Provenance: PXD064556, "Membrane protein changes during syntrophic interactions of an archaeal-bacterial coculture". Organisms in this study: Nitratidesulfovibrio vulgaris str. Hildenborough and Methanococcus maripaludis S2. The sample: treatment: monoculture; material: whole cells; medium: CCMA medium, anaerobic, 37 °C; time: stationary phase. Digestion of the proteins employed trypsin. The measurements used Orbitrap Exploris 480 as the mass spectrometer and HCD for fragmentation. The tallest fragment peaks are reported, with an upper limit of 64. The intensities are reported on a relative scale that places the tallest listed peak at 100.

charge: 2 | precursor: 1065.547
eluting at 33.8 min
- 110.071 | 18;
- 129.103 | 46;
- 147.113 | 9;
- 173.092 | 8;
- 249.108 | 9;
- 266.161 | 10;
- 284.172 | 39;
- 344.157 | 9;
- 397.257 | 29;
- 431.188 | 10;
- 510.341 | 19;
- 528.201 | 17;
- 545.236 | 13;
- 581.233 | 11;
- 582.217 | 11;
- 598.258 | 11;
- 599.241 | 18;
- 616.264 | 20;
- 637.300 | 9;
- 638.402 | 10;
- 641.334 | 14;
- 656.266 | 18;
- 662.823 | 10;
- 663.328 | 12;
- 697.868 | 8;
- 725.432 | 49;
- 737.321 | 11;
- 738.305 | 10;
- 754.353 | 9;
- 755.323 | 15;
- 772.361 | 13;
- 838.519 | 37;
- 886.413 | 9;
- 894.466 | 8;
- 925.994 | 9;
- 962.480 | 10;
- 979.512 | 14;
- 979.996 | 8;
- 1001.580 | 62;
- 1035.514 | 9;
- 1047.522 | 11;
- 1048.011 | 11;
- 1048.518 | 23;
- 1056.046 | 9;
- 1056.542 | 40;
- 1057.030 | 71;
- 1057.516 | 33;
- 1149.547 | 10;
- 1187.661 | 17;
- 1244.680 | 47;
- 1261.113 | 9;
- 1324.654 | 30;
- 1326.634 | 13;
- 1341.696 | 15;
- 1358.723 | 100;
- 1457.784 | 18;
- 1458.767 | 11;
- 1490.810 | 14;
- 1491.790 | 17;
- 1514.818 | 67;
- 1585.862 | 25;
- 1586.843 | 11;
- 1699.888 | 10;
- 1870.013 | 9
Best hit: ATGNSNAGVNGWYLSQILHK
Reliability: tentative, 50%
Alternatives: ATGNSNAGVNGWYLSQLLHK - tentative, 50%
I/L variants: identical fragment masses.
Observed mass: 2129.079 Da
Ion assignments, taking the likeliest candidate: 1358.723 [y11]; 1057.030 [p-NH3++]; 1514.818 [y13]; 1001.580 [y8]; 725.432 [y6]; 1244.680 [y10]; 129.103 [y1-H2O]; 1056.542 [p-H2O++]; 284.172 [y2]; 838.519 [y7]; 397.257 [y3]; 1585.862 [y14]; 616.264 [b7]; 510.341 [y4]; 1457.784 [y12]; 599.241 [b7-NH3]; 110.071 [immonium H]; 656.266 [b8-NH3]; 1187.661 [y9]; 528.201 [b6-NH3]; 1341.696 [y11-NH3]; 545.236 [b6]; 772.361 [b9]; 598.258 [b7-H2O]; 266.161 [y2-H2O]; 1699.888 [y15]; 638.402 [y5]; 431.188 [b5]; 344.157 [b4]; 886.413 [b10]; 754.353 [b9-H2O]; 147.113 [y1]; 173.092 [b2]